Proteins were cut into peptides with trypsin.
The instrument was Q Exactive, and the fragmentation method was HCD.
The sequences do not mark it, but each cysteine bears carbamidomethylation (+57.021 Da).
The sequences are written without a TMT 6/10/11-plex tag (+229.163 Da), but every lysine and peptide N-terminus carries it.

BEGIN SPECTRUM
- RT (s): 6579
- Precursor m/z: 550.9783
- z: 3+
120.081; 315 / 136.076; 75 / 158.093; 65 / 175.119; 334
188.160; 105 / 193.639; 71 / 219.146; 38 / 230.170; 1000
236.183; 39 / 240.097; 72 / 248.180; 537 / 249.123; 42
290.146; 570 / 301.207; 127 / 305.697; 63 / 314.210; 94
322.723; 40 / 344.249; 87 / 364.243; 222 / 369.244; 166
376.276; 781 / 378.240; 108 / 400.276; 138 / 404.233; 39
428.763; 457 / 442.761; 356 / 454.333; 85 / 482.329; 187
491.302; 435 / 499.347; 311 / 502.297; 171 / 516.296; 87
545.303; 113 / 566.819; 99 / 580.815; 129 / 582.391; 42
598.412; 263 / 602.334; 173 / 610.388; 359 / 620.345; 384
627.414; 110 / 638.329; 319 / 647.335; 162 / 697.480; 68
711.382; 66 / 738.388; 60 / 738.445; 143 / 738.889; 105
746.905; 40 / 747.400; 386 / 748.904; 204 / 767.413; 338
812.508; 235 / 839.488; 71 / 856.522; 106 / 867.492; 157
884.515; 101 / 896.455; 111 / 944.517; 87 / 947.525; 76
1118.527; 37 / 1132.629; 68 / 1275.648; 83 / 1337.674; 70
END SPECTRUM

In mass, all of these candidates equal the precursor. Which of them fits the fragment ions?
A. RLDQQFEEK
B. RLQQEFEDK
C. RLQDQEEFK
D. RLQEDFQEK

Choice B, RLQQEFEDK.

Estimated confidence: high
Ions assigned: y1 +K 376.276; y2 +D 491.302; y3 +E 620.345; y4 +F 767.413; y5 +E 896.455; b1^2 +R 193.639; b3 +LQ 627.414; b3^2 314.210; b4^2 +Q 378.240; b5 +E 884.515; b5^2 442.761; b6^2 +F 516.296; b7^2 +E 580.815; b8 +D 1275.648; b8^2 638.329; y3-18 602.334; b2-17 482.329; b3-17 610.388; b3-17^2 305.697; b4-17 738.445; b5-17 867.492; a5 856.522; precursor-17^3 545.303; imm. F 120.081; cleaved tag 230.170